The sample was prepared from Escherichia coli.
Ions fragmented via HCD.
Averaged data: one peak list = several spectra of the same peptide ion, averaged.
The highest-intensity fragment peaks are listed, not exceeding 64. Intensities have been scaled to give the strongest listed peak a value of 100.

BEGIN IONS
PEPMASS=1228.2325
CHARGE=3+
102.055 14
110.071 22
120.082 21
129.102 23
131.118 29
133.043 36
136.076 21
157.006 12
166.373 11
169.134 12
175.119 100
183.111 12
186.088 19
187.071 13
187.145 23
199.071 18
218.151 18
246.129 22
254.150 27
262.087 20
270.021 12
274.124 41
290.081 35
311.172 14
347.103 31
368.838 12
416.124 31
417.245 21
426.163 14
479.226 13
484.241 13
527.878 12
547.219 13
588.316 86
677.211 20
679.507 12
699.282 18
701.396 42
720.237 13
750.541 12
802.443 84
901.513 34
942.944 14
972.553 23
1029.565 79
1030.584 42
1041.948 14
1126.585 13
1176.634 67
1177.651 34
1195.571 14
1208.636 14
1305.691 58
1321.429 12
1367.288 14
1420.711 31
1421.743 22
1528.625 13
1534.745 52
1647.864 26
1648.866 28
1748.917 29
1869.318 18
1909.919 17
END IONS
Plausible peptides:
1. VC[Carbamidomethyl]GRVC[Carbamidomethyl]PQDRLC[Carbamidomethyl]EGSC[Carbamidomethyl]TLNDEFGAVTIGNIER	0.90
PTMs: carbamidomethylation on C2, carbamidomethylation on C6, carbamidomethylation on C12 and carbamidomethylation on C16 | Intensity explained: 64% | Cleavages seen: 15 of 31
Assignments: 102.055 [E immonium], 120.082 [F immonium], 133.043 [C(cam) immonium], 175.119 [y1], 187.071 [internal EG], 246.129 [internal LC[Carbamidomethyl]-CO], 262.087 [internal C[Carbamidomethyl]T], 274.124 [internal LC[Carbamidomethyl]], 290.081 [internal C[Carbamidomethyl]E], 347.103 [internal C[Carbamidomethyl]EG], 417.245 [y3], 479.226 [b8^2+], 588.316 [y5], 701.396 [y6], 802.443 [y7], 901.513 [y8], 972.553 [y9], 1029.565 [y10], 1030.584 [y10 isotope], 1176.634 [y11], 1177.651 [y11 isotope], 1305.691 [y12], 1420.711 [y13], 1534.745 [y14], 1647.864 [y15], 1648.866 [y15 isotope], 1748.917 [y16]